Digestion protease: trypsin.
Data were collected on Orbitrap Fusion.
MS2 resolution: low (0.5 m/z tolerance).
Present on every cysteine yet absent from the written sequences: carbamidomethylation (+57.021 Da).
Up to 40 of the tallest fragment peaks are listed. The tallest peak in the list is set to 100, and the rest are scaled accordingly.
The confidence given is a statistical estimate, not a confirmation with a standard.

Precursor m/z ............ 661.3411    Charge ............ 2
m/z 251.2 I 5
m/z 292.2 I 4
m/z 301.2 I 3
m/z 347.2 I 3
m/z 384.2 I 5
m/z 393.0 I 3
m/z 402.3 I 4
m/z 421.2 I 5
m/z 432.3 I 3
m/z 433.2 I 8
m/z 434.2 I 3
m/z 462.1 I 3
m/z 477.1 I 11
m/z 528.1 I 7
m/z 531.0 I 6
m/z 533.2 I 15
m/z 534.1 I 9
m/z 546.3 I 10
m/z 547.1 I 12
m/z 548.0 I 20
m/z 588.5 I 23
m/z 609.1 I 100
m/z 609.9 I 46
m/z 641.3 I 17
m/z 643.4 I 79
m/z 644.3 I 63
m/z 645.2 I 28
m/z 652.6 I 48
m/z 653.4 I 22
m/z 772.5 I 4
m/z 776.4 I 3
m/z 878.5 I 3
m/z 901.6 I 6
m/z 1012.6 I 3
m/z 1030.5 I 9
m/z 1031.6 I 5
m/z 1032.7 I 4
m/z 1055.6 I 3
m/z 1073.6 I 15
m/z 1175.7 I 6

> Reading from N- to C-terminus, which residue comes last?
R, that is, arginine.

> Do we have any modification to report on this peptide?
No, nothing to report.

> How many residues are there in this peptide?
The peptide is 10 residues long.

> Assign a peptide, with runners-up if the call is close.
YKEELINQER (secure)

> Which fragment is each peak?
652.6 p-H2O++, 641.3 y5-H2O, 533.2 b4-NH3, 546.3 y4, 1030.5 y8, 901.6 y7, 1031.6 y8 M+1, 421.2 b3, 772.5 y6, 292.2 b2, 432.3 y3, 1012.6 y8-H2O, 776.4 b6

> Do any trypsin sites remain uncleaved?
1 skipped, after K2.

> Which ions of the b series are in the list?
b2, b3 and b6.

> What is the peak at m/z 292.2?
m/z: 292.2 | Ion: b2 | Description: the first 2 residues (YK), charge 1+